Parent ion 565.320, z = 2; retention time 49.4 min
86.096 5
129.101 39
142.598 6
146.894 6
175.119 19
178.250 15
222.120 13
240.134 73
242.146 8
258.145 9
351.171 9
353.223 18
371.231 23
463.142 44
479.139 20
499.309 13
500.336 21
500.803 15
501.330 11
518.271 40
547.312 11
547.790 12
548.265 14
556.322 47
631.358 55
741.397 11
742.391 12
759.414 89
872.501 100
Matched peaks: y1 +R 175.119 | y4 +NQT 518.271 | y5 +L 631.358 | y6 +Q 759.414 | y7 +I 872.501 | y8^2+ +K 500.803 | b2 +EK 258.145 | b3 +I 371.231 | y6-18 741.397 | y6-17 742.391 | b2-18 240.134 | b3-18 353.223 | precursor-18^2+ 556.322 | Imm-L/I 86.096
Matches:
1) EKIQLNQTR 99%
Modified residues: none; Molecular formula: C47H84N16O16; Bonds covered: 6 of 8; Precursor neutral mass: 1128.625 Da

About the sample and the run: Sample conditions: organism: Saccharomyces cerevisiae. The protease used was trypsin. Frag. method: HCD.